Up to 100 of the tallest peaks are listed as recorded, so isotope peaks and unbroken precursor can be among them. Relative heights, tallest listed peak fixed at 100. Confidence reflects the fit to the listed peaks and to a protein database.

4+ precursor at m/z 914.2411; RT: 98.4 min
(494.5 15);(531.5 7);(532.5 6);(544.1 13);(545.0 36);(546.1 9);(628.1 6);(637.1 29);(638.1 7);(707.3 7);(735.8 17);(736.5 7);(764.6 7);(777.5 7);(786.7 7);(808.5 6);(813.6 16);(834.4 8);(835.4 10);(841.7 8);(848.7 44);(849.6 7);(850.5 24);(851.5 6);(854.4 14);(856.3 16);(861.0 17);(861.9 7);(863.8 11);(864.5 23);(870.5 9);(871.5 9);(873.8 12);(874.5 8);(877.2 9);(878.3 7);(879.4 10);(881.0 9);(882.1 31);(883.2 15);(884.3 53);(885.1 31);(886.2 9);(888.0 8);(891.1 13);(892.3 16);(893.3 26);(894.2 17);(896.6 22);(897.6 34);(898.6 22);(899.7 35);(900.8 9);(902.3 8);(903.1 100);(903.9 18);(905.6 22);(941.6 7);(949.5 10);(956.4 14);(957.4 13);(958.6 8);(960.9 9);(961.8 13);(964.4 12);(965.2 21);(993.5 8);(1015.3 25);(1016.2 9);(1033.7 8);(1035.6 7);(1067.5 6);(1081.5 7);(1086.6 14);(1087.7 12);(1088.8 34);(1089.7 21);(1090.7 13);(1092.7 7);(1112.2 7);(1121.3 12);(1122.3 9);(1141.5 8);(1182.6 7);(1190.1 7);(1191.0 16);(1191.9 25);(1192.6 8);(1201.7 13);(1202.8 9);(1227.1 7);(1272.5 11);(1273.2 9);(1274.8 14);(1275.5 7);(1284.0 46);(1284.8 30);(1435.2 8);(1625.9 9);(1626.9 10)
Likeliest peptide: [TMT6plex]-K[TMT6plex]TVSLTPSPTTQVETPDLVDHDNTSPLFR, 0.99
Chemical formula: C155[13C]8H263N39[15N]2O53; Monoisotopic mass: 3652.9354 Da; Error: -0.0 ppm; Matched intensity: 26%; Taxon: Homo sapiens; Observed mass: 3652.935 Da
Ion assignments:
- 494.5: b5++
- 545.0: b6++
- 637.1: b8++
- 707.3: y12++
- 786.7: b11++
- 813.6: y14++
- 834.4: y7
- 863.8: y15++
- 949.5: y8
- 1015.3: b15++
- 1086.6: y9
- 1087.7: y9 13C
- 1088.8: b6
- 1089.7: b6 13C
- 1092.7: y19++
- 1112.2: b17-H2O++
- 1121.3: b17++
- 1182.6: y21-H2O++
- 1191.9: y21++
- 1201.7: y10
- 1202.8: y10 13C
- 1284.0: y23++
- 1625.9: y14
- 1626.9: y14 13C

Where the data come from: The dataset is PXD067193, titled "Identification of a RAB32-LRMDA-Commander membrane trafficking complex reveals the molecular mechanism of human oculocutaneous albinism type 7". Organism of origin: Homo sapiens. Conditions of this sample: material: GFP-trap pulldown from cultured cells; treatment: GFP-trap pull-down; method: TMT 10plex, high-pH fractionated, SPS-MS3, Proteome Discoverer result file. Protein cleavage by trypsin. Fragmentation was carried out by CID. MS2 resolution: low (0.5 m/z tolerance).